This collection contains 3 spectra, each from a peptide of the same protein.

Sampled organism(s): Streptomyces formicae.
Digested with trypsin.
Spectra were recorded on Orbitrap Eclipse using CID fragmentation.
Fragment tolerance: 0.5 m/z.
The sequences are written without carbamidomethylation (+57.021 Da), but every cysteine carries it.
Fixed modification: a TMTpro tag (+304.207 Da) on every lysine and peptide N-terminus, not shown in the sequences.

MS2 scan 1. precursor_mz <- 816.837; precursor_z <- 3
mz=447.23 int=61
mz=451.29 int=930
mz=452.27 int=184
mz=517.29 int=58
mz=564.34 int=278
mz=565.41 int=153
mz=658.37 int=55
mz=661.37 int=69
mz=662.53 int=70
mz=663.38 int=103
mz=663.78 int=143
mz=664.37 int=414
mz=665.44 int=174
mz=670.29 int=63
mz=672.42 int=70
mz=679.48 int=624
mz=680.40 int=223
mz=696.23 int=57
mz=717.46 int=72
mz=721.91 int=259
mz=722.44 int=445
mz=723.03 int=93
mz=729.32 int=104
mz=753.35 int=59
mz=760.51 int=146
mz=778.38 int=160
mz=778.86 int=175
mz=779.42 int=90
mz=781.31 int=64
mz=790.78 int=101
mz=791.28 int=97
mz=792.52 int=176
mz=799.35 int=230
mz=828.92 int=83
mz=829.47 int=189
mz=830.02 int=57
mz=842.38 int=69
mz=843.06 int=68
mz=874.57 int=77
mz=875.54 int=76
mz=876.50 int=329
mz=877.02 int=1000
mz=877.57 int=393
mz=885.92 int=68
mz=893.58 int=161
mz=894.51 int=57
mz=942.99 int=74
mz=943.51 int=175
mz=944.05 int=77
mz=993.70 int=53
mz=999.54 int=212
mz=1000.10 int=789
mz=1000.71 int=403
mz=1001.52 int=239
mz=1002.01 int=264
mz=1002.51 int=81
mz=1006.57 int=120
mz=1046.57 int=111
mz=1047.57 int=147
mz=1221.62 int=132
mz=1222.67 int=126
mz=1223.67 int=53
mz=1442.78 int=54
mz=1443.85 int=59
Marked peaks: y1 +K (451.29) | y2 +I (564.34) | y3 +D (679.48) | y4 +L (792.52) | y5 +T (893.58) | y5^2 (447.23) | y6 +L (1006.57) | b3 +FIV (664.37) | b5 +PI (874.57) | b7 +GD (1046.57) | b10^2 +PSL (672.42) | b11 +V (1442.78) | b11^2 (721.91) | b12^2 +L (778.38) | b13^2 +T (829.47) | b15^2 +LD (943.51) | y3-H2O (661.37) | b10-H2O^2 (663.38) | b14-H2O^2 or y5-NH3 (876.50) | b16^2 or y16^2 (999.54) | b3 isotope (665.44) | y3 isotope (680.40) | y5 isotope (894.51) | b11 isotope (1443.85)
Top hit: FIVPIGDPSLVLTLDIK (secure)

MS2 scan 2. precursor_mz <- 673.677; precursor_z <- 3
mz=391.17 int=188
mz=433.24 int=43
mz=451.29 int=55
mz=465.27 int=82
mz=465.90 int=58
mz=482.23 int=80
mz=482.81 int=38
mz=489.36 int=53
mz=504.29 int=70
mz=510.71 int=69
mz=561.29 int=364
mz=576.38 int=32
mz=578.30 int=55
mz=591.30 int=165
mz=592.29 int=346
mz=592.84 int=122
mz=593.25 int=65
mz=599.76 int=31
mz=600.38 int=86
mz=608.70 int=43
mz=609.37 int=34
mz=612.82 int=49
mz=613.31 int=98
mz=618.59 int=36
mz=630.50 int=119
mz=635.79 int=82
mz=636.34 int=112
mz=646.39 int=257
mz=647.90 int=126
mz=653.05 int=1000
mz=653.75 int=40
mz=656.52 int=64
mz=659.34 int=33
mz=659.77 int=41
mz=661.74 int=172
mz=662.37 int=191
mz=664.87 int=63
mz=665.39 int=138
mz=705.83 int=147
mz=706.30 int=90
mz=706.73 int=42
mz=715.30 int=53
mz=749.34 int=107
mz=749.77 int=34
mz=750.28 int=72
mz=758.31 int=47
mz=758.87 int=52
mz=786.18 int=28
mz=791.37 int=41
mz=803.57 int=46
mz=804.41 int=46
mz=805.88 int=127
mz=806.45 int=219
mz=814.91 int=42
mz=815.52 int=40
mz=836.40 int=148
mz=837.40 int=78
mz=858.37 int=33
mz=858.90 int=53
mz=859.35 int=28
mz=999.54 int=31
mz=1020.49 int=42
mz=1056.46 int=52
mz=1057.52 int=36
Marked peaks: y3 +SER (391.17) | y4 +L (504.29) | y5 +S (591.30) | y6 +A (662.37) | y7 +S (749.34) | y8 +S (836.40) | y9 +Y (999.54) | y10 +G (1056.46) | b2 +AI (489.36) | b3 +S (576.38) | b5 +LN (803.57) | b7 +CG (1020.49) | b8^2 +Y (592.29) | b9^2 +S (635.79) | b13^2 (814.91) | b11-H2O^2 (705.83) | b13-H2O^2 (805.88) | y8 isotope (837.40) | y10 isotope (1057.52)
Top hit: AISLNCGYSSASLSER (secure)

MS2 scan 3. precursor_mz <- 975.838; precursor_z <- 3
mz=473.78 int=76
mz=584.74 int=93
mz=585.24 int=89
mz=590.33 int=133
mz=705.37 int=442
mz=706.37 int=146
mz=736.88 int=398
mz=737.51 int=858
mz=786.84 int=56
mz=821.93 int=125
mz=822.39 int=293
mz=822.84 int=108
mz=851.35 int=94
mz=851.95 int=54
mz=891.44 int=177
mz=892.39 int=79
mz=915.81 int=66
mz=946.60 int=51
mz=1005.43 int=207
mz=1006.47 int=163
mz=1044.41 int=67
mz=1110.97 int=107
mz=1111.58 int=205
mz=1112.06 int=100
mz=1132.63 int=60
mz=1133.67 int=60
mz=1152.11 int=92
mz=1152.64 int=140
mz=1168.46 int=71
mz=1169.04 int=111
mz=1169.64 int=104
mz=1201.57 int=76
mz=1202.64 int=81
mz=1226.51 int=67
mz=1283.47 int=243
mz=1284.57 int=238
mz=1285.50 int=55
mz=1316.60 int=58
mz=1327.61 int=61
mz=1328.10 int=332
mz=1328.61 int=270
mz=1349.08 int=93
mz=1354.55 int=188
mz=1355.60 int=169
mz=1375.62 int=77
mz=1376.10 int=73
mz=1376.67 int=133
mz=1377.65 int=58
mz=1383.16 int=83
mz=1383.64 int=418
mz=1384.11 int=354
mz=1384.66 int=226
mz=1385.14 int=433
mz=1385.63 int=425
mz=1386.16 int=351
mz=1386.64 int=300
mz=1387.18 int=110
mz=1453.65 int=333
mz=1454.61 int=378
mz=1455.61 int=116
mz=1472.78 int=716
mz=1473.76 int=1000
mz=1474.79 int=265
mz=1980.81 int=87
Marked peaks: y5 (946.60) | y5^2 (473.78) | y7 +AD (1132.63) | y9 +GW (1375.62) | y10 +P (1472.78) | y10^2 (736.88) | y11^2 +V (786.84) | y12^2 +A (822.39) | y16^2 (1110.97) | y17^2 +D (1169.04) | y18^2 +D (1226.51) | b3 +GID (590.33) | b4 +D (705.37) | b5 +W (891.44) | b6 +N (1005.43) | b7^2 +Y (584.74) | b8 +D (1283.47) | b9 +A (1354.55) | b10 +V (1453.65) | b18^2 (1328.10) | b19^2 +P (1376.67) | b4 isotope (706.37) | b5 isotope (892.39) | b6 isotope (1006.47) | b8 isotope (1284.57) | b9 isotope (1355.60) | b10 isotope (1454.61)
Top hit: GIDDWNYDAVPGWADLKEPR (secure)

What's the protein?
MrfA-like Zn-binding domain-containing protein (KY5_6043, A0A291QH79).

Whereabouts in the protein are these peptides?
GIDDWNYDAVPGWADLKEPR (40-59), AISLNCGYSSASLSER (510-525), FIVPIGDPSLVLTLDIK (623-639).

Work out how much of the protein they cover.
53/639 residues (8%).